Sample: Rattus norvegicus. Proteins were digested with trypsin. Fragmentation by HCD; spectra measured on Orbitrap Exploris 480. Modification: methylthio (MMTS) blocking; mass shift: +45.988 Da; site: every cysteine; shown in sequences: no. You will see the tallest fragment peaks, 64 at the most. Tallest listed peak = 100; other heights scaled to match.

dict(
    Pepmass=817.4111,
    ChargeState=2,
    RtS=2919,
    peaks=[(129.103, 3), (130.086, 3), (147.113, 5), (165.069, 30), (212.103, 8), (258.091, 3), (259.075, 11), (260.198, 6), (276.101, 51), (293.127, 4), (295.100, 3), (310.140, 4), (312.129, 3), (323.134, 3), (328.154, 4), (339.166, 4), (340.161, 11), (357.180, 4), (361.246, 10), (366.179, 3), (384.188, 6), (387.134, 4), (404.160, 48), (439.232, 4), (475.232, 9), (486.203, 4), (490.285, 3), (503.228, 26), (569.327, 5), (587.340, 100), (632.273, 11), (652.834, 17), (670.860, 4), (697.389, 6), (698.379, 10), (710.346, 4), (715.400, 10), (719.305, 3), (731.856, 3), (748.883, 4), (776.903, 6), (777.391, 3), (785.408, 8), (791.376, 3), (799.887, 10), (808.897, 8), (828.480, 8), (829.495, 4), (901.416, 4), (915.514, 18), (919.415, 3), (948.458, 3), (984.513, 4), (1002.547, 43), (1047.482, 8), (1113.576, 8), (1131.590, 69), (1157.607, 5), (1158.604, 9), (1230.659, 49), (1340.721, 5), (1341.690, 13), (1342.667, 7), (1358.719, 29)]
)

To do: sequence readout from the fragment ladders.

The uncharged mass of the precursor at m/z 817.4111 (2+) is 1632.808 Da.

y series (read from the C-terminus; start 19.018, water plus a proton):
y1 147.113: +128.095 = K
y2 260.198: +113.085 = L/I
y3 361.246: +101.048 = T
y4 490.285: +129.039 = E
y5 587.340: +97.055 = P
y6 715.400: +128.060 = Q
y7 828.480: +113.080 = L/I
y8 915.514: +87.034 = S
y9 1002.547: +87.033 = S
y10 1131.590: +129.043 = E
y11 1230.659: +99.069 = V
y12 1358.719: +128.060 = Q
Remaining mass between the last y ion and MH+: 275.10 = a gap (could be M(+15.99) + Q, in either order)

Take a proton (1.007) as the start and read the b series from the N-terminus:
b2 276.101: +275.094 = a gap (could be M(+15.99) + Q, in either order)
b3 404.160: +128.059 = Q
b4 503.228: +99.068 = V
b5 632.273: +129.045 = E
b6 719.305: +87.032 = S
b8 919.415: +200.110 = a gap (could be L/I + S, or T + V, in either order)
b9 1047.482: +128.067 = Q

What the steps support is {275.094}QVESSLQPETLK; they leave the rest open. I and L are not distinguished.

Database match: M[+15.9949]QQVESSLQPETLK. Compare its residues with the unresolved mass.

275.094 = M[+15.9949]Q (calculated 275.094)
Calculated mass 1632.803 Da; observed 1632.808 Da.

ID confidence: 99%
Peak labels:
129.103 y1-H2O
130.086 y1-NH3
147.113 y1
212.103 b2-CH4SO
258.091 b2-H2O
259.075 b2-NH3
260.198 y2
276.101 b2
339.166 QVE-H2O internal
340.161 b3-CH4SO
357.180 QVE internal
361.246 y3
387.134 b3-NH3
404.160 b3
439.232 b4-CH4SO
475.232 a4
486.203 b4-NH3
490.285 y4
503.228 b4
569.327 y5-H2O
587.340 y5
632.273 b5
670.860 y12-H2O++
697.389 y6-H2O
698.379 y6-NH3
715.400 y6
719.305 b6
785.408 prec-CH4SO++
808.897 prec-NH3++
828.480 y7
901.416 b8-H2O
915.514 y8
919.415 b8
1002.547 y9
1047.482 b9
1113.576 y10-H2O
1131.590 y10
1230.659 y11
1341.690 y12-NH3
1358.719 y12